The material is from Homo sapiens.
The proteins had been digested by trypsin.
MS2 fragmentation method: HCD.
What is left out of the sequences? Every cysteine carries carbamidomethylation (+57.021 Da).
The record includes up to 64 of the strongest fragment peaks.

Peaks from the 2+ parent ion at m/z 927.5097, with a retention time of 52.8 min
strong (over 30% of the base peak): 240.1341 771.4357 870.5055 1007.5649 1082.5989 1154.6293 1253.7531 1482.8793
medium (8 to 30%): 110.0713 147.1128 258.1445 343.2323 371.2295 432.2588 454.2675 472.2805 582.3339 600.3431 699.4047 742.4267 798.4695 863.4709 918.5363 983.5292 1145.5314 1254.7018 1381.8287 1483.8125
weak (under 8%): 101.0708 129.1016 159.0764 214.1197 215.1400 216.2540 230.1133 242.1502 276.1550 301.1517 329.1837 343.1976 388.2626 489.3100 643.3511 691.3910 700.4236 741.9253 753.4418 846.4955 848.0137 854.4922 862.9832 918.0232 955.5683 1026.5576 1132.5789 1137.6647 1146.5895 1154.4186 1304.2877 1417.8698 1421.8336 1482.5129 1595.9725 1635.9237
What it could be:
1. ASVITQVFHVPLEERK picked at isotope +1	strong
Molecular formula: C84H137N23O24
Calculated monoisotopic mass: 1852.0207 Da
Share of listed intensity explained: 61%
Taxon: Homo sapiens
Observed mass: 1853.005 Da (M+1 peak)
Order not shown by the fragments: A1-S2, P11-E13, E14-R15
Fragment assignments: 147.1128 -> y1; 432.2588 -> y3; 771.4357 -> y6; 870.5055 -> y7; 1007.5649 -> y8; 1154.6293 -> y9; 691.3910 -> y11++; 159.0764 -> b2; 258.1445 -> b3; 371.2295 -> b4; 472.2805 -> b5; 600.3431 -> b6; 699.4047 -> b7; 983.5292 -> b9; 1082.5989 -> b10; 129.1016 -> y1-H2O; 240.1341 -> b3-H2O; 454.2675 -> b5-H2O; 343.2323 -> a4; 918.0232 -> p-H2O++; 215.1400 -> IT internal; 230.1133 -> TQ internal; 329.1837 -> TQV internal; 343.1976 -> ITQ internal; 101.0708 -> Q immonium; 110.0713 -> H immonium